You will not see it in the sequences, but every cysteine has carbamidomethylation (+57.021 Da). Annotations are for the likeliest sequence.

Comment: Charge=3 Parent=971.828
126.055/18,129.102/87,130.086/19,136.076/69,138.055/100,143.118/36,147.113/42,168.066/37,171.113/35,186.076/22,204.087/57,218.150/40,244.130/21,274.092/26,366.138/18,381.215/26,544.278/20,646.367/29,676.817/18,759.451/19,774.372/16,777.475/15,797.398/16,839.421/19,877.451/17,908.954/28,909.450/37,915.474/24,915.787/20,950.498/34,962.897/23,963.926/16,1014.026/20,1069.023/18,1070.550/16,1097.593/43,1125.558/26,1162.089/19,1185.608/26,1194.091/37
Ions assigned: {"147.11": "y1", "218.15": "y2", "381.22": "y3", "544.28": "y4", "774.37": "y6", "1097.59": "y9", "1069.02": "y17²⁺", "1125.56": "y18²⁺", "1194.09": "y19²⁺", "171.11": "b2", "777.48": "b7", "908.95": "b15²⁺", "1014.03": "b17²⁺", "1070.55": "b18²⁺", "1185.61": "b20²⁺", "129.10": "y1-H2O", "130.09": "y1-NH3", "1162.09": "y19-CH4SO²⁺", "646.37": "b6-H2O", "759.45": "b7-H2O", "143.12": "a2", "950.50": "precursor-CH4SO³⁺", "244.13": "internal-DK", "136.08": "Y immonium", "909.45": "b15²⁺ 13C"}
Top candidate: AVIDKHIDEYRTLM(ox)DPIITEYYAK
Estimated confidence: very likely, 90%
Competing matches: nothing close
Calculated mass: 2912.4630 Da | Matched intensity: 64% | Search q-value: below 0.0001 | Source protein: Apolipoprotein A-I (LOC127362115, A0A8P4GDQ8) | Organism: Dicentrarchus labrax | Order not fixed by the main ion series: A1-V2, I3-K5, D8-D15, P16-I17, T19-E20

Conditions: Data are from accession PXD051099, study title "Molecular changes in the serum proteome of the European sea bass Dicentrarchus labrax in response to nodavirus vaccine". This one is from Dicentrarchus labrax. Sample details: material: blood serum. The protein sample was treated with trypsin for digestion. What were the spectra measured on? Orbitrap Exploris 480.